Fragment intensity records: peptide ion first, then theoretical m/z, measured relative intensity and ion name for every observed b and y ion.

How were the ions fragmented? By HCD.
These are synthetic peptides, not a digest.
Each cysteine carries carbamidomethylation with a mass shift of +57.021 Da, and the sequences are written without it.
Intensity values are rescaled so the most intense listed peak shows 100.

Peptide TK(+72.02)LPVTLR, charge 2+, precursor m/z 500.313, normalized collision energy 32
175.119	30	y1
288.203	33	y2
293.190	8	y5(2+)
302.171	73	b2
349.732	1	y6(2+)
389.251	3	y3
413.258	1	b7(2+)
415.255	23	b3
449.790	1	y7(2+)
488.319	1	y4
512.308	1	b4
585.372	100	y5
698.456	54	y6
898.572	3	y7

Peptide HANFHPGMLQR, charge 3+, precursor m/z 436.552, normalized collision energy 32
162.077	3	b3(2+)
175.119	100	y1
209.103	40	b2
303.178	12	y2
304.140	20	b5(2+)
323.146	8	b3
351.192	93	y6(2+)
352.667	5	b6(2+)
416.262	14	y3
446.698	7	b8(2+)
470.215	52	b4
503.240	1	b9(2+)
547.302	24	y4
550.277	6	y9(2+)
585.795	5	y10(2+)
604.324	91	y5
607.274	34	b5
701.376	88	y6
704.326	5	b6
838.435	2	y7

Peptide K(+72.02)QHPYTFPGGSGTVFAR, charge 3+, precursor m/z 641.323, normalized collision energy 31
175.119	22	y1
246.156	17	y2
282.150	3	b4(2+)
297.174	1	y5(2+)
329.182	7	b2
363.682	6	b5(2+)
393.224	25	y3
414.206	19	b6(2+)
466.241	47	b3
474.749	100	y10(2+)
487.740	4	b7(2+)
492.293	13	y4
536.267	1	b8(2+)
548.283	17	y11(2+)
593.341	12	y5
650.362	31	y6
680.338	8	y13(2+)
715.839	2	b13(2+)
726.357	10	b5
737.394	13	y7
765.373	1	b14(2+)
794.416	38	y8
797.394	1	y15(2+)
827.405	23	b6
838.907	1	b15(2+)
851.437	80	y9
948.490	63	y10
974.473	35	b7
1128.547	2	b9
1185.569	2	b10
1196.606	1	y12

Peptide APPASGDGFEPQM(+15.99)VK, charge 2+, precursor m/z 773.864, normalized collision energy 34
147.113	34	y1
169.097	88	b2
246.181	12	y2
266.150	22	b3
337.187	13	b4
393.217	18	y3
618.328	100	y5
689.819	23	y13(2+)
738.345	79	y14(2+)
747.371	16	y6
929.400	13	b10
951.460	29	y8
1123.509	26	y10
1210.541	24	y11
1378.631	95	y13

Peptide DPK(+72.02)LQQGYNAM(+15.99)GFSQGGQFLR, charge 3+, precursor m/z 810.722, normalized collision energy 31
175.119	70	y1
213.087	12	b2
288.203	11	y2
391.706	5	b6(2+)
403.219	4	y7(2+)
413.203	74	b3
420.217	17	b7(2+)
435.271	14	y3
446.735	1	y8(2+)
501.748	9	b8(2+)
520.270	2	y9(2+)
526.287	34	b4
548.780	3	y10(2+)
558.770	5	b9(2+)
563.330	15	y4
594.288	52	b10(2+)
620.352	19	y5
654.346	19	b5
657.817	3	y12(2+)
677.373	70	y6
714.838	2	y13(2+)
782.404	20	b6
796.370	2	y14(2+)
805.432	32	y7
813.367	1	b14(2+)
839.426	15	b7
877.396	1	b15(2+)
888.910	1	y16(2+)
892.464	100	y8
1002.489	16	b8
1009.481	1	y18(2+)
1039.532	21	y9
1096.553	37	y10
1116.532	1	b9
1187.569	7	b10
1243.589	5	y11
1314.626	1	y12
1428.669	5	y13

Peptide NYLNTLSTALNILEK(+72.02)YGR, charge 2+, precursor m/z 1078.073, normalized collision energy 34
175.119	34	y1
278.114	22	b2
391.198	17	b3
595.320	16	y4
606.288	14	b5
724.362	14	y5
837.446	22	y6
1064.573	33	y8
1177.658	33	y9
1248.695	35	y10
1349.742	29	y11
1436.774	100	y12
1549.858	32	y13
1650.906	20	y14

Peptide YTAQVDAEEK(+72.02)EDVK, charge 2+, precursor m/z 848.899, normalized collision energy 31
147.113	45	y1
246.181	18	y2
265.118	56	b2
336.155	14	b3
361.208	15	y3
464.214	27	b4
490.251	28	y4
510.248	3	y8(2+)
563.282	23	b5
678.309	4	b6
681.325	10	y11(2+)
690.367	39	y5
749.346	3	b7
819.409	20	y6
948.452	13	y7
1019.489	33	y8
1134.516	100	y9
1233.584	94	y10
1361.643	4	y11
1432.680	7	y12
1533.728	5	y13

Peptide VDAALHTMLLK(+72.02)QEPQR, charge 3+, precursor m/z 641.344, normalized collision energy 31
175.119	88	y1
200.619	6	y3(2+)
215.103	30	b2
286.140	18	b3
303.178	11	y2
304.164	3	b6(2+)
357.177	11	b4
400.230	91	y3
429.227	26	y6(2+)
470.261	9	b5
476.750	1	b9(2+)
529.273	92	y4
533.292	6	b10(2+)
607.320	15	b6
633.350	17	b11(2+)
657.331	100	y5
708.367	11	b7
726.885	28	y11(2+)
818.946	9	y13(2+)
839.408	35	b8
854.464	20	y14(2+)
857.448	44	y6
874.456	7	b15(2+)
911.978	1	y15(2+)
952.492	43	b9
1065.576	13	b10
1214.656	11	y9
1265.692	5	b11
1315.704	5	y10

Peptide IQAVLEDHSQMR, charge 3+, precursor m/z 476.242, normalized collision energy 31
175.119	100	y1
217.613	1	y3(2+)
242.150	10	b2
306.159	6	y2
329.658	2	y5(2+)
387.172	9	y6(2+)
412.255	2	b4
434.218	11	y3
451.693	2	y7(2+)
508.235	12	y8(2+)
521.250	9	y4
557.769	6	y9(2+)
561.283	59	b10(2+)
593.288	13	y10(2+)
657.317	2	y11(2+)
658.309	3	y5
773.336	6	y6
902.378	13	y7
1015.463	10	y8
1114.531	4	y9

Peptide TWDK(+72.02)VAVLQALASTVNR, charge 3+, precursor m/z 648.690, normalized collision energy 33
175.119	13	y1
288.134	10	b2
289.162	4	y2
387.195	4	b6(2+)
388.230	11	y3
403.161	4	b3
436.729	8	b7(2+)
489.278	19	y4
493.271	13	b8(2+)
576.310	66	y5
592.819	6	b10(2+)
603.277	10	b4
647.347	100	y6
702.346	14	b5
760.431	61	y7
773.383	37	b6
831.468	59	y8
872.451	48	b7
959.527	26	y9
985.535	11	b8
1072.611	6	y10
1113.594	3	b9
1184.631	8	b10

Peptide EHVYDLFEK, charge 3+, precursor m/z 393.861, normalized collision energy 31
147.113	71	y1
212.116	7	y3(2+)
267.109	71	b2
268.658	11	y4(2+)
276.155	43	y2
322.637	2	b5(2+)
366.177	90	b3
407.703	6	y6(2+)
423.224	100	y3
525.766	1	y8(2+)
529.241	15	b4
536.308	28	y4
644.267	68	b5
651.335	18	y5
757.352	9	b6